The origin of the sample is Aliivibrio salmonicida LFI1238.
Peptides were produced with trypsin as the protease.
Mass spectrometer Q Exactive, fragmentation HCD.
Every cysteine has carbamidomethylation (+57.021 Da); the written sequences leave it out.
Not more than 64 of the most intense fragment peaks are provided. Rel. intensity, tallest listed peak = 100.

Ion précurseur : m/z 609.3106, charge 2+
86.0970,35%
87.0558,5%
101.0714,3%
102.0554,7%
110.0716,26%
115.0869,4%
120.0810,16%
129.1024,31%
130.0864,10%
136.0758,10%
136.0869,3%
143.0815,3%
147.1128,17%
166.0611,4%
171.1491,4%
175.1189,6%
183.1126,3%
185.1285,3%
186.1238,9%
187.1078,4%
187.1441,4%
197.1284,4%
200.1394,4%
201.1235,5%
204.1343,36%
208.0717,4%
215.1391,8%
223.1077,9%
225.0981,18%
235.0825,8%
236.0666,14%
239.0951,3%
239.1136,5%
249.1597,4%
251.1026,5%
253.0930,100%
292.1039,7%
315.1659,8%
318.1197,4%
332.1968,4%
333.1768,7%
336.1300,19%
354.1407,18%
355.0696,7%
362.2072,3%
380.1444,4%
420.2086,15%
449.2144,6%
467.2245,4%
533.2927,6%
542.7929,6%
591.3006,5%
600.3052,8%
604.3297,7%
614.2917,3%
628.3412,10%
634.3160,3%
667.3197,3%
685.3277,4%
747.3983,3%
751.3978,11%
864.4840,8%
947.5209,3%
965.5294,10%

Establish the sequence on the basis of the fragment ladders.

The precursor sits at m/z 609.3106 with charge 2+, so the neutral mass is 1216.607 Da.

The y series is read from the C-terminus and starts from water plus a proton (19.018):
y1 147.1128: +128.0950 = K
y2 204.1343: +57.0215 = G
y3 333.1768: +129.0425 = E
y4 420.2086: +87.0318 = S
y5 533.2927: +113.0841 = L/I
y6 604.3297: +71.0370 = A
y7 751.3978: +147.0681 = F
y8 864.4840: +113.0862 = L/I
y9 965.5294: +101.0454 = T
From: last y ion; to: whole peptide (MH+); difference: 252.08 = a mass that would fit D + H

b ions in order from the N-terminus, measured from a proton (1.007):
b2 253.0930: +252.0857 = a mass that would fit D + H
b3 354.1407: +101.0477 = T
b4 467.2245: +113.0838 = L/I
b5 614.2917: +147.0672 = F
b6 685.3277: +71.0360 = A

Putting the steps together: (252.0857 Da)TLFALSEGK. This is not a full sequence. I and L are not distinguished.

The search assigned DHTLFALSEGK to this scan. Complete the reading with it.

Gap 252.0857 -> DH (252.086)
Calculated mass 1216.609 Da; observed 1216.607 Da.

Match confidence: 0.99
Fragment assignments: 86.0970 imm. L/I, 102.0554 imm. E, 110.0716 imm. H, 120.0810 imm. F, 129.1024 y1-H2O, 130.0864 y1-NH3, 147.1128 y1, 183.1126 LS-H2O internal, 185.1285 AL internal, 186.1238 y2-H2O, 187.1078 y2-NH3, 187.1441 TL-CO internal, 197.1284 TL-H2O internal, 201.1235 LS internal, 204.1343 y2, 215.1391 TL internal, 225.0981 a2, 235.0825 b2-H2O, 239.1136 HT internal, 253.0930 b2, 315.1659 y3-H2O, 332.1968 LFA internal, 333.1768 y3, 336.1300 b3-H2O, 354.1407 b3, 362.2072 TLF internal, 420.2086 y4, 449.2144 b4-H2O, 467.2245 b4, 533.2927 y5, 542.7929 y10-H2O²⁺, 600.3052 precursor-H2O²⁺, 604.3297 y6, 614.2917 b5, 667.3197 b6-H2O, 685.3277 b6, 751.3978 y7, 864.4840 y8, 947.5209 y9-H2O, 965.5294 y9